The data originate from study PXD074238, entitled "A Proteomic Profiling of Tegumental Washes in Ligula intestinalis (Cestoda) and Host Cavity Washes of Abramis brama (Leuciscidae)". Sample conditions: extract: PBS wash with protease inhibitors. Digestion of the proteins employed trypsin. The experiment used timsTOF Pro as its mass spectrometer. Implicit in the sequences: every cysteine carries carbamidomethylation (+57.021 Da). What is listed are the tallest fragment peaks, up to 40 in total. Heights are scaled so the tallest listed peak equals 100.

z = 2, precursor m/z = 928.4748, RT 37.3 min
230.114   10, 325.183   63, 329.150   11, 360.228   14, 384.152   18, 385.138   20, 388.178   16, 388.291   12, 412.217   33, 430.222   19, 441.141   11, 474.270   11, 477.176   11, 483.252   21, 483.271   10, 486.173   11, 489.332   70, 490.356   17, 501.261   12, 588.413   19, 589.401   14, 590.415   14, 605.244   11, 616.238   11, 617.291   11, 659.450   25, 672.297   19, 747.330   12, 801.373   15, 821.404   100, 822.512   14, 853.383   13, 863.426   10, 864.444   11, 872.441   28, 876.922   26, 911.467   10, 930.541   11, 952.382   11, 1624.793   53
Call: LTQSADMASEYAVTLKK [very strong]
Mods: none; Calculated monoisotopic mass: 1854.9397 Da; Precursor neutral mass: 1854.935 Da
Fragment annotation:
388.291  y3
489.332  y4
588.413  y5
659.450  y6
822.512  y7
821.404  y15^2
430.222  b4
501.261  b5
747.330  b7
1624.793  y15-NH3
863.426  y16-NH3^2
325.183  b3-H2O
412.217  b4-H2O
483.252  b5-H2O
230.114  internal-TQ
388.178  internal-TQSA